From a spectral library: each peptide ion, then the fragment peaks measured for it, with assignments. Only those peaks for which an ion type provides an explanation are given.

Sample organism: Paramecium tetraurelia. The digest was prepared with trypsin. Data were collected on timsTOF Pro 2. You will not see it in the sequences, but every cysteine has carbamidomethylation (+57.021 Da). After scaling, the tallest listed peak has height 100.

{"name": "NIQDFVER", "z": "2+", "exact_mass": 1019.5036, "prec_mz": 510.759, "mz": [200.14, 793.38, 86.10, 665.32, 175.12, 550.30, 88.04, 776.36, 304.16, 228.13, 120.08, 101.07, 72.08, 775.37, 403.23, 84.04, 87.06, 242.15, 102.05], "abundance": [100, 89, 83, 36, 26, 25, 23, 14, 11, 11, 10, 9, 8, 7, 5, 4, 4, 3, 2], "assignment": ["a2", "y6", "imm. L/I", "y5", "y1", "y4", "imm. D", "y6-NH3", "y2", "b2", "imm. F", "imm. Q", "imm. V", "y6-H2O", "y3", "imm. E-H2O", "a1", "IQ internal", "imm. E"]}
Posterior probability: 90%
Other candidates: NIQDIFDR, 10%

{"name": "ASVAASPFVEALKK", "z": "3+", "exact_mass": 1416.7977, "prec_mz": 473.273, "mz": [931.56, 1018.60, 129.10, 120.08, 687.44, 159.08, 834.51, 159.11, 588.36, 1089.62, 147.11, 171.11, 143.08, 240.13, 459.33, 143.12, 1160.64, 130.09, 115.09, 187.11, 258.14, 580.83, 217.13, 657.36, 242.15, 230.11, 275.21, 102.05, 245.13, 185.09, 311.17, 388.29, 501.29, 157.10, 169.10], "abundance": [100, 28, 24, 22, 20, 19, 16, 16, 14, 12, 12, 11, 11, 10, 10, 10, 5, 4, 4, 4, 4, 4, 4, 4, 4, 4, 3, 3, 3, 3, 3, 3, 3, 2, 2], "assignment": ["y8", "y9", "y1-H2O", "imm. F", "y6", "b2", "y7", "SV-CO internal", "y5", "y10", "y1", "VA internal", "AA internal", "b3-H2O", "y4", "VA-CO internal", "y11", "y1-NH3", "AA-CO internal", "SV internal", "b3", "y11++", "PF-CO internal", "PFVEAL internal", "VAA internal", "AAS internal", "y2", "imm. E", "PF internal", "SP internal", "b4-H2O", "y3", "y9-NH3++", "SP-CO internal", "SV-H2O internal"]}
Posterior probability: 99%

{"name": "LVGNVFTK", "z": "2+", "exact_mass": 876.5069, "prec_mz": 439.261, "mz": [86.10, 185.16, 665.36, 72.08, 395.23, 271.14, 213.16, 248.16, 764.43, 172.07, 147.11, 129.10, 120.08, 494.29, 84.08, 608.34, 230.15, 418.21, 130.09], "abundance": [100, 92, 62, 46, 16, 15, 15, 12, 9, 8, 7, 5, 5, 3, 3, 3, 2, 2, 2], "assignment": ["imm. L/I", "a2", "y6", "imm. V", "y3", "VGN internal", "b2", "y2", "y7", "GN internal", "y1", "y1-H2O", "imm. F", "y4", "imm. K-NH3", "y5", "y2-H2O", "GNVF internal", "y1-NH3"]}
Posterior probability: 99%

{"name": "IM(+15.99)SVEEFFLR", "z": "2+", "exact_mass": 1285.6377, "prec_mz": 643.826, "mz": [1026.51, 840.42, 711.38, 288.20, 175.12, 197.13, 120.08], "abundance": [100, 22, 18, 14, 12, 12, 12], "assignment": ["y8", "y6", "y5", "y2", "y1", "b2-CH4SO", "imm. F"]}
Posterior probability: 99%

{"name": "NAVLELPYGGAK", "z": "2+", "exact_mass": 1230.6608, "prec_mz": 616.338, "mz": [86.10, 592.31, 285.15, 947.51, 834.43, 186.09, 158.09, 705.39, 129.10, 1046.59, 332.19, 136.08, 147.11, 143.12, 257.16, 171.11, 446.20], "abundance": [100, 92, 71, 59, 47, 47, 31, 27, 21, 12, 12, 9, 9, 8, 7, 7, 6], "assignment": ["imm. L/I", "y6", "b3", "y9", "y8", "b2", "a2", "y7", "y1-H2O", "y10", "y4", "imm. Y", "y1", "AV-CO internal", "a3", "AV internal", "PYGGA internal"]}
Posterior probability: 99%